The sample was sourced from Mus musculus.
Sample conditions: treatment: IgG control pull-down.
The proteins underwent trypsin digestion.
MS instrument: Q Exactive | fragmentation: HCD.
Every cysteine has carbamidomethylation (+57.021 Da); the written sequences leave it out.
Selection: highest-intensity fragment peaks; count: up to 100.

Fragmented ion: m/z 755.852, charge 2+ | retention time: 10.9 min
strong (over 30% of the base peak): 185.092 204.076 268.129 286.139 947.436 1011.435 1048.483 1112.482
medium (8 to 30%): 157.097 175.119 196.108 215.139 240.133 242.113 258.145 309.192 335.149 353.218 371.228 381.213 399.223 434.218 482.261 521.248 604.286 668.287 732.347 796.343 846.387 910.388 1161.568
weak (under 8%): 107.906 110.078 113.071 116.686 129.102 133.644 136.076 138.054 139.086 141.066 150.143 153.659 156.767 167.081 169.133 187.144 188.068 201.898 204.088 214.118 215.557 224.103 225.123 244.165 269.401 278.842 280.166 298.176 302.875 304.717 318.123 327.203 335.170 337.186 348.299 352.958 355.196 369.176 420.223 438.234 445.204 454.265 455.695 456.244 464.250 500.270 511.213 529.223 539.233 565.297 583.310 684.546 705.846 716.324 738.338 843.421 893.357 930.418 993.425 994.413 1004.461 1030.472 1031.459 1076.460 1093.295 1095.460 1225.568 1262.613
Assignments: y1 +R 175.119 | y2 +C 335.149 | y3 +V 434.218 | y4 +S 521.248 | y5 +M[+15.9949] 668.287 | y6 +Q 796.343 | y7 +N 910.388 | y7++ 455.695 | y8 +T 1011.435 | y9 +T 1112.482 | y10 +L 1225.568 | b2 +[+26.0157]-TG 185.092 | b3 +T 286.139 | b4 +L 399.223 | b5 +T 500.270 | b8 +TNQ 843.421 | y2-NH3 318.123 | y6-CH4SO 732.347 | y7-CH4SO 846.387 | y7-NH3 893.357 | y8-CH4SO 947.436 | y8-H2O 993.425 | y8-NH3 994.413 | y9-CH4SO 1048.483 | y9-NH3 1095.460 | y10-CH4SO 1161.568 | y10-H2O++ 604.286 | y11-CH4SO 1262.613 | b2-H2O 167.081 | b3-H2O 268.129 | b4-H2O 381.213 | b5-H2O 482.261 | b6-H2O 583.310 | a2 157.097 | a3 258.145 | a4 371.228 | internal TL-CO 187.144 | internal TL 215.139 | internal TTNQ 445.204
Sequence: [+26.0157]-TGTLTTNQM[+15.9949]SVCR, probability 85%
Monoisotopic mass: 1509.6916 Da | Share of listed intensity explained: 69% | Cleavages seen: 11 of 12 | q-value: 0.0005